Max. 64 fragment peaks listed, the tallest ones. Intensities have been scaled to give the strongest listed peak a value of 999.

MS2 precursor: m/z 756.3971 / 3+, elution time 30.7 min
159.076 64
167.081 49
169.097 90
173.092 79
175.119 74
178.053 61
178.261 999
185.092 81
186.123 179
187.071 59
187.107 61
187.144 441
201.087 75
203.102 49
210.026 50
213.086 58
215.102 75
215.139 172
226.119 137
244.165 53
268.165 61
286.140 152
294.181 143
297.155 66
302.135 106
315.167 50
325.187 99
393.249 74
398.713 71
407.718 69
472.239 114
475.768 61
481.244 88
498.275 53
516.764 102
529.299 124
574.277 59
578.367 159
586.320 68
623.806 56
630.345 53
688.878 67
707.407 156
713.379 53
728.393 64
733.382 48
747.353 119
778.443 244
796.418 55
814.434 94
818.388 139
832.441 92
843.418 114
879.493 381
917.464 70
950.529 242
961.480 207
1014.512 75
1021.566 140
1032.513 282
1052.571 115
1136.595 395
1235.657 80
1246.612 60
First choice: TLKGETTTEAVDAATAEK[+57.0215]VFK, probability 0.90
PTMs: carbamidomethylation on K18 | Error: +0.1 ppm | Explained intensity: 65% | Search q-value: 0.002 | From protein: Immunoglobulin G-binding protein G (spg, P06654) | Residues: 237-257 | Species: Streptococcus sp. | Precursor neutral mass: 2266.169 Da | Stretches of unproven order: T1-L2, K3-E5, F20-K21
What each peak is: y2 at 294.18, y3 at 393.25, y4 at 578.37, y5 at 707.41, y6 at 778.44, y7 at 879.49, y8 at 950.53, y8^2 at 475.77, y9 at 1021.57, y10 at 1136.60, y11 at 1235.66, b2 at 215.14, b5 at 529.30, b6 at 630.35, b8 at 832.44, b9 at 961.48, b9^2 at 481.24, b10 at 1032.51, b10^2 at 516.76, b12 at 1246.61, b12^2 at 623.81, b7-18 at 713.38, b8-18 at 814.43, b8-18^2 at 407.72, b9-18^2 at 472.24, b10-18 at 1014.51, a2 at 187.14, int GE-28 at 159.08, int AT at 173.09, int TT-18 at 185.09, int KG at 186.12, int GE at 187.07, int VD-28 at 187.11, int EA at 201.09, int TT at 203.10, int VD at 215.10, int AVD at 286.14, int EK[+57.0215]-18 at 297.16, int TEA at 302.14, int EK[+57.0215] at 315.17

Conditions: This sample is of Homo sapiens origin. The study repurposes the cardiac glycoside Lanatoside C (Lac) as an inhibitor of the FOXP3/RUNX1 complex in regulatory T cells. Lac causes proteasomal degradation of RUNX1. To find the E3 ligase responsible, HEK293T cells expressing tagged RUNX1 were treated with MG132 and Lac, and RUNX1 immunoprecipitates (with IgG control) were analysed by IP-MS in three biological replicates. Conditions of this sample: strain: HEK293T expressing RUNX1-Clu-Myc; genotype: overexpression of RUNX1-Clu-Myc; treatment: MG132 then Lanatoside C; dose: MG132 5 µM; time: MG132 1 h, then Lanatoside C 6 h. The protease here was trypsin. Note that the data were acquired on Orbitrap Fusion Lumos with HCD fragmentation.